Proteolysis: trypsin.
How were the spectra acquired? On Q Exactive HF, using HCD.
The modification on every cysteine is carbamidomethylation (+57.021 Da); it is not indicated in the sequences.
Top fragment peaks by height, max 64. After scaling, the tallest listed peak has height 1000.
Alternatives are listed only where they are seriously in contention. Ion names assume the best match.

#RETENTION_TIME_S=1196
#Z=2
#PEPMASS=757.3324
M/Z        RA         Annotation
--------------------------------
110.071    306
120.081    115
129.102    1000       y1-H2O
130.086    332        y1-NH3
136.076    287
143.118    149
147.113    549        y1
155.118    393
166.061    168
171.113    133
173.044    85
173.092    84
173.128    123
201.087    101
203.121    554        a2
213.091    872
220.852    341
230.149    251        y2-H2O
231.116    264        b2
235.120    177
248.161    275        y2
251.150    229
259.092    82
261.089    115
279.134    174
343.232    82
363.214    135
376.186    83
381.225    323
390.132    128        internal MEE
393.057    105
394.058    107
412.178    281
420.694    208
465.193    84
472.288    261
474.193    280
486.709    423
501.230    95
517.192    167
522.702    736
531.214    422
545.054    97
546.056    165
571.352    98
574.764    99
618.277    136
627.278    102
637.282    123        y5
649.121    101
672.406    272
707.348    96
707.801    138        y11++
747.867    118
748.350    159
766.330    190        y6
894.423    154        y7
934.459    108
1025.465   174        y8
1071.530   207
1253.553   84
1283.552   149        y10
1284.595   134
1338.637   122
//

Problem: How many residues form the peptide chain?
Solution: Residues: 12.

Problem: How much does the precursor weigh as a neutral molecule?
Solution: Take the m/z, subtract 1.00728, multiply what remains by 2, and you get 1512.650 Da.

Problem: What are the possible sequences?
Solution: {"VMEEMKEMEETK": 0.99}

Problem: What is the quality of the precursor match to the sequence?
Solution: The deviation from the calculated m/z of 757.3328 is -0.5 ppm.